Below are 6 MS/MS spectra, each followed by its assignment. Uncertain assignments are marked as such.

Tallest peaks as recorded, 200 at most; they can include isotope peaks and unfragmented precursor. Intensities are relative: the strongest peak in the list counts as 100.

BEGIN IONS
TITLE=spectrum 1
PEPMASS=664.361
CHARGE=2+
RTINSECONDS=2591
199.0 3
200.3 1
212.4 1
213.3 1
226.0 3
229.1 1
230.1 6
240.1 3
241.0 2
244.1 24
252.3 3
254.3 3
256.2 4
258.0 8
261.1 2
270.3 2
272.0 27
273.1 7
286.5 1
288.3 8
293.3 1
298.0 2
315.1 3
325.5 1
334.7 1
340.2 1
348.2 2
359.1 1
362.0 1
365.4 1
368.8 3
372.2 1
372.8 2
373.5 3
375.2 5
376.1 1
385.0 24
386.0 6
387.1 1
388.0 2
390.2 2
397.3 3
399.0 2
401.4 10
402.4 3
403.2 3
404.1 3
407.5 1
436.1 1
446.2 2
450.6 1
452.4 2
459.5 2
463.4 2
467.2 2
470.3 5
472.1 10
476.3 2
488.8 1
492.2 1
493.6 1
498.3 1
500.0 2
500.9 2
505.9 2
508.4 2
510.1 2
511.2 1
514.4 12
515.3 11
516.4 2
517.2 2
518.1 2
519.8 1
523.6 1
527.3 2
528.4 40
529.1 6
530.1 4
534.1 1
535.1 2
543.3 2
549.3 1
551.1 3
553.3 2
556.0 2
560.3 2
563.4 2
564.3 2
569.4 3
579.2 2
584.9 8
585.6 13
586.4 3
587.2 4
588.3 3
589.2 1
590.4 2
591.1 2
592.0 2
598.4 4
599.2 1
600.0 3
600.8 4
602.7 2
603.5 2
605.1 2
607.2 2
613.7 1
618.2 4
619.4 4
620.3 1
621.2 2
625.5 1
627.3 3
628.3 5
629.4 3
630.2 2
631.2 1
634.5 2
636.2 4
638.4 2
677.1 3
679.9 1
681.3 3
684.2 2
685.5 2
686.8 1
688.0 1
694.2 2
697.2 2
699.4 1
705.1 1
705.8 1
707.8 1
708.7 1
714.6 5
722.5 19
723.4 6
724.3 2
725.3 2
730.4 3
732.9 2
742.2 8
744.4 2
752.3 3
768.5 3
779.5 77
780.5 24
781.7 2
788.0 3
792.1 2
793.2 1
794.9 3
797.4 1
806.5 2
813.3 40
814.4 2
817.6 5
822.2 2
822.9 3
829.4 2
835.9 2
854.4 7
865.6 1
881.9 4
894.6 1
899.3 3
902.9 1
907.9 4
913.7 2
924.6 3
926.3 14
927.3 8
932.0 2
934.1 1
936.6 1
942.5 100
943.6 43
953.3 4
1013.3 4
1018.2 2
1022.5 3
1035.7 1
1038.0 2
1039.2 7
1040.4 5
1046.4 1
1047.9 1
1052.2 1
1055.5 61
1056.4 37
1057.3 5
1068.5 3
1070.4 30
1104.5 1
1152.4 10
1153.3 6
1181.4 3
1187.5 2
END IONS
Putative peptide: (+57.02)-SLGAEPLEVDLK (85%); or anything else (15%)
Identified fragments:
375.2 → y3
813.3 → y7
942.5 → y8
472.1 → y8++
1070.4 → y10
258.0 → b2
315.1 → b3
854.4 → b8
953.3 → b9
1068.5 → b10
1181.4 → b11
240.1 → b2-H2O
230.1 → a2
376.1 → y3 iso1
814.4 → y7 iso1
943.6 → y8 iso1

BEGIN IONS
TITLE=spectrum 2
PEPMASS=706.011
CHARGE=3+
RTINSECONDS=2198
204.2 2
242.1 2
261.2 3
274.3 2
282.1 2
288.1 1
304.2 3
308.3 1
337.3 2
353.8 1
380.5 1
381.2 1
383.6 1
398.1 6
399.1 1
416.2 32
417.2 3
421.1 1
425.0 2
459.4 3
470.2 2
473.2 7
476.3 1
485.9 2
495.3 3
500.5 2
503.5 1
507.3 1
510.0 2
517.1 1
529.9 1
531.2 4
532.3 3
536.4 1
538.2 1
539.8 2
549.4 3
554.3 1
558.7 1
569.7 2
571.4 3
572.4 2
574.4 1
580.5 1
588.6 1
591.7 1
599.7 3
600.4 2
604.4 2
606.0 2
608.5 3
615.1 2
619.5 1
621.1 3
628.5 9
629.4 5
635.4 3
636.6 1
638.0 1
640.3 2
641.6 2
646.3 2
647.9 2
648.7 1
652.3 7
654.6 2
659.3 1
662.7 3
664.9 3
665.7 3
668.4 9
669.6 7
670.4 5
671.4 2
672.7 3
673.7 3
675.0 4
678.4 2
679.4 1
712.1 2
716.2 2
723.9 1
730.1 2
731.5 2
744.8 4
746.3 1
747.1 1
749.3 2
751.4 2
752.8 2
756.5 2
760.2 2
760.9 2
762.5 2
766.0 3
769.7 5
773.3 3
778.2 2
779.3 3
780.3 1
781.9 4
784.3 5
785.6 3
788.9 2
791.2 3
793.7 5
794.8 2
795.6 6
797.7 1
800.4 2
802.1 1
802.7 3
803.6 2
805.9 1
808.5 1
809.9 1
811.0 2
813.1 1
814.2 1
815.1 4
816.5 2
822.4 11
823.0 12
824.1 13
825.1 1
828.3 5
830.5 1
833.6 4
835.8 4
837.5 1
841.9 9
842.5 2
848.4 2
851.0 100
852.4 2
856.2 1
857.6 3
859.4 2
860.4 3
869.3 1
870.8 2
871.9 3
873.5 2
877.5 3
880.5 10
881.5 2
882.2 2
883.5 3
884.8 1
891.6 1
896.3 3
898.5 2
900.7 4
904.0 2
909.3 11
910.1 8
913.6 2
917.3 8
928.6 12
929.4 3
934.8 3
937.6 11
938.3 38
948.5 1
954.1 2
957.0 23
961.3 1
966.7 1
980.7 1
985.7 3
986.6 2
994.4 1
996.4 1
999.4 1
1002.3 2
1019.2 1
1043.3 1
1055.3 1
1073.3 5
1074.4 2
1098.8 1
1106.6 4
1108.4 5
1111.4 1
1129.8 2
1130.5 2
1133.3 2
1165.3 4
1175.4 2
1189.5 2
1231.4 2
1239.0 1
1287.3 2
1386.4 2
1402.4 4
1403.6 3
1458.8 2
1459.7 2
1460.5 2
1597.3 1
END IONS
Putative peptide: LKDLTSSD(+57.02)TFKEYDPDGK (50%); or LKDLTSSDTFK(+57.02)EYDPDGK (10%); or LKDLTSSDTFKE(+57.02)YDPDGK (5%); or anything else (35%)
These differ only in where the modification sits.
Identified fragments, taking the likeliest candidate:
416.2 → y4
531.2 → y5
823.0 → y7
773.3 → y13++
824.1 → y14++
880.5 → y15++
938.3 → y16++
668.4 → y17+++
470.2 → b4
571.4 → b5
917.3 → b8
1165.3 → b10
851.0 → b14++
957.0 → b16++
928.6 → y16-H2O++
841.9 → b14-H2O++
417.2 → y4 iso1

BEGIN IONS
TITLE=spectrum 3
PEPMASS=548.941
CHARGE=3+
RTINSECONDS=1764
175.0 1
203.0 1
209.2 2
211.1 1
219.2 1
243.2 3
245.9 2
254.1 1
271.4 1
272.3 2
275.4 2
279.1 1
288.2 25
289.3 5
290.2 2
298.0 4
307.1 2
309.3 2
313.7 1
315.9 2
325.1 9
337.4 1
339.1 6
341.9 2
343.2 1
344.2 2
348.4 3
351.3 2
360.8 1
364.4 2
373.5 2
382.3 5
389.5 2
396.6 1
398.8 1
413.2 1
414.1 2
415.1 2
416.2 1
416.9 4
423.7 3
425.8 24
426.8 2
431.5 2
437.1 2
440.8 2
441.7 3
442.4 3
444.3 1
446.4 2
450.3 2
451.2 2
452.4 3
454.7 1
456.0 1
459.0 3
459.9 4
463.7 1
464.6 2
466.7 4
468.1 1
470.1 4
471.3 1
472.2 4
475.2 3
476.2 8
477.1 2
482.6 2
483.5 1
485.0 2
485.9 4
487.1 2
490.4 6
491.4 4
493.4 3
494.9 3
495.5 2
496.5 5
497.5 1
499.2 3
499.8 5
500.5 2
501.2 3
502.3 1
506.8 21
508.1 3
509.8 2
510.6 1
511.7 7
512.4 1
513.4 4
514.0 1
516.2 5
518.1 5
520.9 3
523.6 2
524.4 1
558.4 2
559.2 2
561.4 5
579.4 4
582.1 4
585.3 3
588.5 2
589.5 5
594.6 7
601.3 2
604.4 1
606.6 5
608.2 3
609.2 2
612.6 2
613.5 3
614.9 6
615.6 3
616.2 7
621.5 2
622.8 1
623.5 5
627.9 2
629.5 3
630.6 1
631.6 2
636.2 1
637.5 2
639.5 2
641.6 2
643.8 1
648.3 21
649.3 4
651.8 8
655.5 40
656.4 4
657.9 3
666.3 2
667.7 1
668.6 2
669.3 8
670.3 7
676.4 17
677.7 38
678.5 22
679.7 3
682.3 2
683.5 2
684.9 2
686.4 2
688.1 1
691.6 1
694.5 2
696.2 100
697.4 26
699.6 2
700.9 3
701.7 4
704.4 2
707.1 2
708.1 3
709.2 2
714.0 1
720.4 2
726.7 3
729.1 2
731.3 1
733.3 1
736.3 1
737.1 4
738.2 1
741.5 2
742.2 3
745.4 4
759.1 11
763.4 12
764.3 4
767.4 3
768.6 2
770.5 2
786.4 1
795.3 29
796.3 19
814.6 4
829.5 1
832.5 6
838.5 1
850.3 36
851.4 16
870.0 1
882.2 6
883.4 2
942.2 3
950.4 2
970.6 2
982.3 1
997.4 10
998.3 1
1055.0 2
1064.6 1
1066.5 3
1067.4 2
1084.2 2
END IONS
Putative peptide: (+57.02)-RFDGYVSDSATNKK (70%); or anything else (30%)
Identified fragments:
561.4 → y5
648.3 → y6
325.1 → y6++
763.4 → y7
850.3 → y8
425.8 → y8++
476.2 → b3
696.2 → b5
795.3 → b6
997.4 → b8
477.1 → b3 iso1
649.3 → y6 iso1
697.4 → b5 iso1
764.3 → y7 iso1
796.3 → b6 iso1
851.4 → y8 iso1
998.3 → b8 iso1

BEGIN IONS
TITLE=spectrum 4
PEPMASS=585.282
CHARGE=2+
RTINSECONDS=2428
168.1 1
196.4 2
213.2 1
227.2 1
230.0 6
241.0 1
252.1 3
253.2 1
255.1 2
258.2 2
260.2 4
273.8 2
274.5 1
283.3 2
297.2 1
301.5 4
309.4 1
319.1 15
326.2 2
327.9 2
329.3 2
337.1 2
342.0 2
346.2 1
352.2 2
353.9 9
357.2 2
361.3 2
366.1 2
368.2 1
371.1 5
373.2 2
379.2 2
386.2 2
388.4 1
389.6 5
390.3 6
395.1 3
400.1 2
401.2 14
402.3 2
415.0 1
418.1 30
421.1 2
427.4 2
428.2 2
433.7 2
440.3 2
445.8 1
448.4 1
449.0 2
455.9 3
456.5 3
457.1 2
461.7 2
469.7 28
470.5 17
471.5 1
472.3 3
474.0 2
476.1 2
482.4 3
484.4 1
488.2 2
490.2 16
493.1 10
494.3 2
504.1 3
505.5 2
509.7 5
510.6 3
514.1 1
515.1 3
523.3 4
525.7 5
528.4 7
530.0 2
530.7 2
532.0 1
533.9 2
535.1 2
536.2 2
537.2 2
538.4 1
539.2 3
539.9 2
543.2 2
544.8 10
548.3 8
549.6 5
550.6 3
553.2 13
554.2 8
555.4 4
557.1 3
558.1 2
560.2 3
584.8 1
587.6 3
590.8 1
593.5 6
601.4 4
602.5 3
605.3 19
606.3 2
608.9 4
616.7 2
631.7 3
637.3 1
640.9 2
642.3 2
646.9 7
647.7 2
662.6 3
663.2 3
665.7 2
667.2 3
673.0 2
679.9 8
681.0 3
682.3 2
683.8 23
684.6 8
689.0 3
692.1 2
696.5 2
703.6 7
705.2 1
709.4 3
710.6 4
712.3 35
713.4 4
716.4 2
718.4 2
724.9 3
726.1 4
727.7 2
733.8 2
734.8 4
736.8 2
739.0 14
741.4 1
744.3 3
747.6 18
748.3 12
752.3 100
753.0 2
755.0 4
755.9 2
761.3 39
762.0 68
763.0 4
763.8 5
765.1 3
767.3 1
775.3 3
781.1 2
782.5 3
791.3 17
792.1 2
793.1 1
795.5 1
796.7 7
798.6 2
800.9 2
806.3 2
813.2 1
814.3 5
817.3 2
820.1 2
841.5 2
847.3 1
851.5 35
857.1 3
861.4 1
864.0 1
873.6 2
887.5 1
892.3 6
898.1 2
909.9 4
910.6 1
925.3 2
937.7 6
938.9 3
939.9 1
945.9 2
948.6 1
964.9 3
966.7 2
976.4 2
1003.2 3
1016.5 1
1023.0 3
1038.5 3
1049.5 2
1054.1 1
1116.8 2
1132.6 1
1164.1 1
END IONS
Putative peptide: (+57.02)-M(+15.99)NVFDTELK (70%); or anything else (30%)
Identified fragments:
260.2 → y2
490.2 → y4
605.3 → y5
752.3 → y6
851.5 → y7
319.1 → b2
418.1 → b3
401.2 → b3-NH3
548.3 → b4-NH3
663.2 → b5-NH3
892.3 → b7-H2O
402.3 → b3-NH3 iso1
606.3 → y5 iso1

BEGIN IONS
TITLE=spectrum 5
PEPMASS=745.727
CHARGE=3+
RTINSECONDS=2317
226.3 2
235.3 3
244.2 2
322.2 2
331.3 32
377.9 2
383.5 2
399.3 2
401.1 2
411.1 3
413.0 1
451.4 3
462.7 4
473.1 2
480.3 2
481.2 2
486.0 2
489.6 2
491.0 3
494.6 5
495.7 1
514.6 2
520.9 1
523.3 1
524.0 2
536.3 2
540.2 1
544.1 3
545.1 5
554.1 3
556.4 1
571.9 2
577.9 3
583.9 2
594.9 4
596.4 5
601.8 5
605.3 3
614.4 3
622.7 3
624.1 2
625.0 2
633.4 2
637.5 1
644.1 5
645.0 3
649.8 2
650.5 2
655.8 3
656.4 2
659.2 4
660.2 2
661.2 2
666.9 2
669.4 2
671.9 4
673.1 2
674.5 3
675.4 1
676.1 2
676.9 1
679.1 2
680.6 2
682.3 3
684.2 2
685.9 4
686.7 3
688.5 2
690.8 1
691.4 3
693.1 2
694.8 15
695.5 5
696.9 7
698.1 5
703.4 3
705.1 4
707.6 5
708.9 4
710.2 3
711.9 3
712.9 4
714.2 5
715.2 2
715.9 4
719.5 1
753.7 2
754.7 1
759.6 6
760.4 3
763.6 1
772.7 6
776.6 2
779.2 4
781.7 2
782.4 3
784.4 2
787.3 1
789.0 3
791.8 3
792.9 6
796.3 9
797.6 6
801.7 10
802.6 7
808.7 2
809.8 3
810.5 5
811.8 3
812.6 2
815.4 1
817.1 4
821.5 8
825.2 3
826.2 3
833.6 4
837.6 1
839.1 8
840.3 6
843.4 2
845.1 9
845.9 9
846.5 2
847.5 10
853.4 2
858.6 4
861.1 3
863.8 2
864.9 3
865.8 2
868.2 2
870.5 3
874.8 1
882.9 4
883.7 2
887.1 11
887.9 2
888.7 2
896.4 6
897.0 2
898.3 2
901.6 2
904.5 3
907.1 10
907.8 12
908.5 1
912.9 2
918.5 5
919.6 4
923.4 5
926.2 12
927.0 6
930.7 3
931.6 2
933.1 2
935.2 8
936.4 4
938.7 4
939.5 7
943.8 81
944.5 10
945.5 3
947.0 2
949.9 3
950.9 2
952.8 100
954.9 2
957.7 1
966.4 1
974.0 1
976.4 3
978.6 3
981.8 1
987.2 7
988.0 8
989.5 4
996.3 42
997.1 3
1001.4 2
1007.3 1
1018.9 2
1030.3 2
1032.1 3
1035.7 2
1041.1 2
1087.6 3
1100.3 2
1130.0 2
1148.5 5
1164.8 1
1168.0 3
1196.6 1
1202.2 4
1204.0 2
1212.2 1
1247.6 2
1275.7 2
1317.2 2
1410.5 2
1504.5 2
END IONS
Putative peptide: (+57.02)-VKQEGILYVDDASSQTISPK (65%); or anything else (35%)
Identified fragments:
244.2 → y2
331.3 → y3
918.5 → y9
1148.5 → y11
1247.6 → y12
1087.6 → b9
694.8 → b12++
952.8 → b17++
996.3 → b18++
943.8 → b17-H2O++
847.5 → y8 or y16++
988.0 → b18-NH3++ or b18-H2O++
919.6 → y9 iso1

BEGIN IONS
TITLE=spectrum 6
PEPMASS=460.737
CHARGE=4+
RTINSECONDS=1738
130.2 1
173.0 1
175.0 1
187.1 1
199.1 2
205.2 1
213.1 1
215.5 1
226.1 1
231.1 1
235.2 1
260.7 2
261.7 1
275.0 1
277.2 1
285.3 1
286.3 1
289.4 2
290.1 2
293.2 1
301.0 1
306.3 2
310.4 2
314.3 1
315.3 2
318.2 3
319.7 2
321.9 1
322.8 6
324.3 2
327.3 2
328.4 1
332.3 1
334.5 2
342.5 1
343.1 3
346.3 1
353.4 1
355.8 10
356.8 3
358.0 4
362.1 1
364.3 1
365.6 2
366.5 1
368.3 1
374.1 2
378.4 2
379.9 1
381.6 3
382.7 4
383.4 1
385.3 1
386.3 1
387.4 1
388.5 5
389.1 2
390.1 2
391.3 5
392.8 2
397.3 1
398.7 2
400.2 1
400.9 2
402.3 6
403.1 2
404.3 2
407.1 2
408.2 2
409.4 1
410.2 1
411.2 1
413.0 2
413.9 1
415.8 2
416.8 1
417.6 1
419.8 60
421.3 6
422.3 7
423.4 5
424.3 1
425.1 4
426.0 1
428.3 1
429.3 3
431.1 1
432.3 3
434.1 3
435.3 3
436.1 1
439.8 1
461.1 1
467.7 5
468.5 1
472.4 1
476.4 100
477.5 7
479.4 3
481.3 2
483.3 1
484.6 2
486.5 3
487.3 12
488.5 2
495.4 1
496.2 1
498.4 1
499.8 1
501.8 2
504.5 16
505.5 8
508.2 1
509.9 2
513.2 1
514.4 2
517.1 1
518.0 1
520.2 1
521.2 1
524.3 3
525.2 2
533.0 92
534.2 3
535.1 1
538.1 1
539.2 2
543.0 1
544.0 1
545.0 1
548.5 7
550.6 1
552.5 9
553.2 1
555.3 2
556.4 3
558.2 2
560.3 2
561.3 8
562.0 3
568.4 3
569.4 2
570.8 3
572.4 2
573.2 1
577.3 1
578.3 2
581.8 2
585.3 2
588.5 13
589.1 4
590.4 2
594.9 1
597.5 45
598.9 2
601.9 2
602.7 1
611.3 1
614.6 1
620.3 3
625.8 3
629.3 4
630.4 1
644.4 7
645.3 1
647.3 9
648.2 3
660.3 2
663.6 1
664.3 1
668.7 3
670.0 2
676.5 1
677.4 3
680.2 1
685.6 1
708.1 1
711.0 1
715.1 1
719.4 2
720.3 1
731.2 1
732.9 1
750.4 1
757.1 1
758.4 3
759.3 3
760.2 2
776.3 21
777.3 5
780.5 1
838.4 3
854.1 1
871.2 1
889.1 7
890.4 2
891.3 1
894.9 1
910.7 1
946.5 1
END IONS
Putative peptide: (+57.02)-KGDEC(+57.02)ELLGHNKNIR (60%); or anything else (40%)
Identified fragments:
402.3 → y3
644.4 → y5
838.4 → y7
419.8 → y7++
476.4 → y8++
533.0 → y9++
355.8 → y9+++
597.5 → y10++
677.4 → y11++
552.5 → y14+++
487.3 → b4
647.3 → b5
776.3 → b6
588.5 → y10-H2O++
629.3 → b5-H2O
403.1 → y3 iso1
488.5 → b4 iso1
630.4 → b5-H2O iso1
645.3 → y5 iso1
648.2 → b5 iso1
777.3 → b6 iso1

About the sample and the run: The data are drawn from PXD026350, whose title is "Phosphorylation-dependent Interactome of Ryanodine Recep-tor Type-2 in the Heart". Material from Mus musculus was analysed. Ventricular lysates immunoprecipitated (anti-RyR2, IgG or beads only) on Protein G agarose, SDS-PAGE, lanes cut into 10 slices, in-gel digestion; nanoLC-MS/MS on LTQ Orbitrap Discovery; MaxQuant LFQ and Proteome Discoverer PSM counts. Conditions of this sample: material: heart ventricle lysate. Protein digestion was performed with trypsin. Peptides were fragmented with CID and the spectra were recorded on LTQ Orbitrap Discovery. MS2 resolution: low (0.5 m/z tolerance).